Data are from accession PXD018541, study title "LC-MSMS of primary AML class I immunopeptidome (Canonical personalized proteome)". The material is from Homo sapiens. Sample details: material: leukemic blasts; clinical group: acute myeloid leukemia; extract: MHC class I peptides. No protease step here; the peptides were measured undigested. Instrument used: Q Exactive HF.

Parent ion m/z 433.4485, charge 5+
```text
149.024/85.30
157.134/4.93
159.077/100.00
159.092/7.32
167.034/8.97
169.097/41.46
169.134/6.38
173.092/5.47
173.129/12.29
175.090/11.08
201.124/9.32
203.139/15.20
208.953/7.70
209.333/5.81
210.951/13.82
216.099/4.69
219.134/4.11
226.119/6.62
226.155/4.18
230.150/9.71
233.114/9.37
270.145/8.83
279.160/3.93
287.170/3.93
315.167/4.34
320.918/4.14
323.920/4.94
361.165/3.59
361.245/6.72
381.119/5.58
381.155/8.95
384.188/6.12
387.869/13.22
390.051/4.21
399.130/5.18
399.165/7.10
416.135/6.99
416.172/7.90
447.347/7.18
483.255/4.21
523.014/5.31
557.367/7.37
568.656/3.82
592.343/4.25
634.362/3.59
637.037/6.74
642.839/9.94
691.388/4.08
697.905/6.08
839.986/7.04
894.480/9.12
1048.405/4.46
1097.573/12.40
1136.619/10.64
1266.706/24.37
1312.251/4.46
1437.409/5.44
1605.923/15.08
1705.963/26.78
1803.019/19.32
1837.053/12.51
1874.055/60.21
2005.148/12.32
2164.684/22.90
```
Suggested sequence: SAPATGGVKKPHRYRPGTVAL
Conf.: 0.90
PTMs: none
Molecular formula: C96H159N31O26
Matched intensity: 26%
Bonds covered: 6 of 20
Measured neutral mass: 2162.206 Da
Residues whose order the peaks leave open: S1-A2, P3-A4, T5-K9, P11-P16, G17-V19, A20-L21
What each peak is:
159.077 b2
203.139 y2
216.099 internal TGG
270.145 internal PAT
315.167 internal TGGV
384.188 internal PATGG
483.255 internal PATGGV
568.656 b16^3
697.905 y12^2
1266.706 y11
1837.053 y17
2005.148 y19